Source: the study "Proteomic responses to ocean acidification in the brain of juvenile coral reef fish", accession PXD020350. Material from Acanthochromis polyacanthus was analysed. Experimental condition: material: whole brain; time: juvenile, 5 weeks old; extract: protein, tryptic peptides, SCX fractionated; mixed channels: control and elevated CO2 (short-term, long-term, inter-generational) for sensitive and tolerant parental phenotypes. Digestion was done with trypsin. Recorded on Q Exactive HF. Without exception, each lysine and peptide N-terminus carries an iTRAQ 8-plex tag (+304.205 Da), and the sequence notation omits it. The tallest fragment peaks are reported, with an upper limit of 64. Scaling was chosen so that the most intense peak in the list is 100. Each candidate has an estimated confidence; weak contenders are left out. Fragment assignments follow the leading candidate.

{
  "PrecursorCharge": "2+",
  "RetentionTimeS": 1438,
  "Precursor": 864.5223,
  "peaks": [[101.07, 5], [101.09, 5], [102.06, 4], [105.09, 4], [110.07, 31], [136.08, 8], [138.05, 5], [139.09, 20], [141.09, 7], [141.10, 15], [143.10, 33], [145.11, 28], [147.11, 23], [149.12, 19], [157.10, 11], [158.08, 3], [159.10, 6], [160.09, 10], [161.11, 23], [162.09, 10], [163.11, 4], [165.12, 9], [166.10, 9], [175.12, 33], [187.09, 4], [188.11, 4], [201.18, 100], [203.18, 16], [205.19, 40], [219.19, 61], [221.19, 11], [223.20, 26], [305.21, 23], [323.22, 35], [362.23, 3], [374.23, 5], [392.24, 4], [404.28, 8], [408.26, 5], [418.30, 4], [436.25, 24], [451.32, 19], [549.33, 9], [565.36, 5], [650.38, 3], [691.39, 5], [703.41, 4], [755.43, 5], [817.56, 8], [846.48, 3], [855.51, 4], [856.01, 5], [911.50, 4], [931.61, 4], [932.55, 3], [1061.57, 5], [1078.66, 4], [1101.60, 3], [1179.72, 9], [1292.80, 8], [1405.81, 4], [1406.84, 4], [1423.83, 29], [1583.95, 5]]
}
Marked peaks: y1+ +R 175.12, y4+ +PIK 817.56, y5+ +N 931.61, y6+ +F 1078.66, y7+ +T 1179.72, y8+ +L 1292.80, b1+ +M 436.25, b2+ +L 549.33, b3+ +T 650.38, b5+ +FN 911.50, a1+ 408.26, prec-H2O++ 855.51, prec-NH3++ 856.01
Candidate sequences:
1. MLTFNPIKR: fairly confident, 90%
Precursor mass error: -4.5 ppm
Matched intensity: 14%
Backbone bonds with an ion: 6 of 8
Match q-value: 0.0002
Measured neutral mass: 1727.030 Da
Residues the ladder does not order: P6-K8